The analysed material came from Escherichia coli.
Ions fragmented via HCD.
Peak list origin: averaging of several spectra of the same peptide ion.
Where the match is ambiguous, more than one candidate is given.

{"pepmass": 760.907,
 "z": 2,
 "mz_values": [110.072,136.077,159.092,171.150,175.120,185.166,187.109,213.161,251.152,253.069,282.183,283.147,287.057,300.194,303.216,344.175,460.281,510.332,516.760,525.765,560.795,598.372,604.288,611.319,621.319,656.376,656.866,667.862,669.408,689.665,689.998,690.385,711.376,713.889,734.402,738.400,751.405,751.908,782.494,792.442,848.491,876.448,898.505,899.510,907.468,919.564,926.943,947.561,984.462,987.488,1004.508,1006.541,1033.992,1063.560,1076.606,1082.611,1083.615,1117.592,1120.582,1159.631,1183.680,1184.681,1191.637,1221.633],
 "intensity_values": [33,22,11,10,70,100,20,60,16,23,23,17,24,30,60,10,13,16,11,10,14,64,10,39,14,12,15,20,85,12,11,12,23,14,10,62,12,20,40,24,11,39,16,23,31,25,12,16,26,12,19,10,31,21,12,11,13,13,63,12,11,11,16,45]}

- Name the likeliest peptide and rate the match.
  VSLTGGVDNLFDKR
Match probability: 99%
Other contenders: none in contention

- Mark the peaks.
  175.120 -> y1+; 187.109 -> b2+; 282.183 -> b3-H2O+; 300.194 -> b3+; 303.216 -> y2+; 560.795 -> y10++; 611.319 -> y11++; 667.862 -> y12++; 711.376 -> y13++; 751.908 -> p-H2O++; 792.442 -> y6+; 907.468 -> y7+; 1006.541 -> y8+; 1063.560 -> y9+; 1120.582 -> y10+; 1221.633 -> y11+

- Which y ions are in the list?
  y1, y2, y6, y7, y8, y9, y10, y11, y12 and y13.

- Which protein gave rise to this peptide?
  Ferrienterobactin receptor (fepA, P05825), residues 691 to 704.